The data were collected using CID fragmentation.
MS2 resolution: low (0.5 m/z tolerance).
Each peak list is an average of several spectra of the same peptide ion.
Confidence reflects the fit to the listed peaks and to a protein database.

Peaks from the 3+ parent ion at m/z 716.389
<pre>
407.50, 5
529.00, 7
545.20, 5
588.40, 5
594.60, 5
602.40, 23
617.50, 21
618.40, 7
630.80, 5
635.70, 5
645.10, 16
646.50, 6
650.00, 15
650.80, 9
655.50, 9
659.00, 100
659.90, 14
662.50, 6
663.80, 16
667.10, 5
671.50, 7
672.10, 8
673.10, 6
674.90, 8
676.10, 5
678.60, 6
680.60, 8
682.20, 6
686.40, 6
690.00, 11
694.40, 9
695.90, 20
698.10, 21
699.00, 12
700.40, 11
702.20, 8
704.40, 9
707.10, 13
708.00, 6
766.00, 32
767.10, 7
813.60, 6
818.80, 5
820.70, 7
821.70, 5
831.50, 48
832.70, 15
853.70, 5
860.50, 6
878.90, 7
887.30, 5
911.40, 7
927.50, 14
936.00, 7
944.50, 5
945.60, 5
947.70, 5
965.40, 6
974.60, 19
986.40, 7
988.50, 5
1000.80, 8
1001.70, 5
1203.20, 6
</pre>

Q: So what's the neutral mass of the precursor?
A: It comes to 2146.145 Da, via (m/z − 1.00728) × 3.

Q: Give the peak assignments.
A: 617.50 -> y5; 831.50 -> y7 +IT; 944.50 -> y8 +I; 704.40 -> y12^2+; 974.60 -> y16^2+; 945.60 -> b8; 659.00 -> b11^2+ +EEI; 766.00 -> b13^2+ +IT; 700.40 -> y6-H2O; 813.60 -> y7-H2O; 650.00 -> b11-H2O^2+ or y16^3+; 618.40 -> y5 13C

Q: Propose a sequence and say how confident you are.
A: AQYQIHGFEEIITPLIFK
Confidence: confident

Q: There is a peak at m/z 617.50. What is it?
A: Assignment for m/z 617.50: y5, i.e. the last 5 residues (PLIFK), charge 1+.

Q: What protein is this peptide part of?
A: Probable threonine--tRNA ligase, mitochondrial (SPAC24C9.09, O13969), residues 88 to 105.

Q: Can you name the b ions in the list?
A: b8, b11 and b13.